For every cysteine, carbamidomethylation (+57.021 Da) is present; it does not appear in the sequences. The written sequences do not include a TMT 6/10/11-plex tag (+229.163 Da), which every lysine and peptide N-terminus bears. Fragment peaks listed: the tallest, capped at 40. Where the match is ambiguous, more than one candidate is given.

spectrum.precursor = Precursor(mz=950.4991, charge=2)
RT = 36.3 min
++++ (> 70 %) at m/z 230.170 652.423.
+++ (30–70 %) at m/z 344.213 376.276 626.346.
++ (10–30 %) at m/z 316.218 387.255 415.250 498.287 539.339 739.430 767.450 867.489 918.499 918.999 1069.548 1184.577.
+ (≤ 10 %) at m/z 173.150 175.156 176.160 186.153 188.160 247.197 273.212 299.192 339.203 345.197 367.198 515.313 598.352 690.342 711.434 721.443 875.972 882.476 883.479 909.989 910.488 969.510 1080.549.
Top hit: NAM[Oxidation]QIQSDN[Deamidated]LYK (very strong)
Calculated mass: 1898.9814 Da | Mass error: +1.2 ppm | Intensity explained: 84% | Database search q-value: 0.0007 | Organism: Mus musculus
Labelled peaks: 652.423 y(3), 230.170 whole tag, 376.276 y(1), 626.346 b(4)-CH4SO, 344.213 b(1), 539.339 y(2), 415.250 b(2), 918.999 prec-CH4SO++ isotope, 767.450 y(4), 316.218 a(1), 498.287 b(3)-CH4SO, 918.499 prec-CH4SO++, 387.255 a(2), 867.489 b(6)-CH4SO, 1184.577 b(9)-CH4SO, 1069.548 b(8)-CH4SO, 739.430 b(5)-CH4SO, 690.342 b(4), 969.510 y(6), 882.476 y(5), 1080.549 y(7)-NH3

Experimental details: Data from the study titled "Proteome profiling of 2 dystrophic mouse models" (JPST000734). The sample under study is from Mus musculus. Conditions of this sample: strain: C57BL/6 background; material: tibialis anterior muscle; health: mixed: healthy and Duchenne muscular dystrophy models; time: 80 weeks of age; multiplexed genotypes: wild type, mdx, mdx52 (3 mice each); fraction: IEF fraction 23. The digest was prepared with trypsin. How were the spectra acquired? On Q Exactive, using HCD.